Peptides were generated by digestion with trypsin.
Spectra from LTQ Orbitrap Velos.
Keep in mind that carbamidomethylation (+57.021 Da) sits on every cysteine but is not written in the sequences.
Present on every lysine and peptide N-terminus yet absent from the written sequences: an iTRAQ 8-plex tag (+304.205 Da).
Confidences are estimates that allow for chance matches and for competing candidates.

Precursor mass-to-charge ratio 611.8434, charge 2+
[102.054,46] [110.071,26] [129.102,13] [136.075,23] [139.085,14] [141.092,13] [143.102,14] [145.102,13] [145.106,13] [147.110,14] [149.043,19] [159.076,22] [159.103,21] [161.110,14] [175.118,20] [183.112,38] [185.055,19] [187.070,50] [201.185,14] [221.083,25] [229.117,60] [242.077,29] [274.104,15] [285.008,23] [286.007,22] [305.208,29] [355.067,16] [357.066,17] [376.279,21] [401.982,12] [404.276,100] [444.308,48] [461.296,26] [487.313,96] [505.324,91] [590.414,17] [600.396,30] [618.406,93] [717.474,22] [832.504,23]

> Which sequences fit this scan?
VTLVDSGEV [good, 95%]

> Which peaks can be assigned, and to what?
immonium E = 102.054, GE-CO internal = 159.076, GE internal = 187.070, y2-H2O = 229.117, intact tag = 305.208, a1 = 376.279, b1 = 404.276, b2-H2O = 487.313, b2 = 505.324, a3 = 590.414, b3-H2O = 600.396, b3 = 618.406, b4 = 717.474, b5 = 832.504

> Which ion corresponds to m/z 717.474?
The ion at m/z 717.474 is b4, corresponding to the first 4 residues (VTLV), charge 1+.

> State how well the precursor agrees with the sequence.
Error -3.0 ppm vs. calculated m/z 611.8452.

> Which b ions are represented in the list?
b1, b2, b3, b4 and b5.

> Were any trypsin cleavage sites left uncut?
No missed cleavages.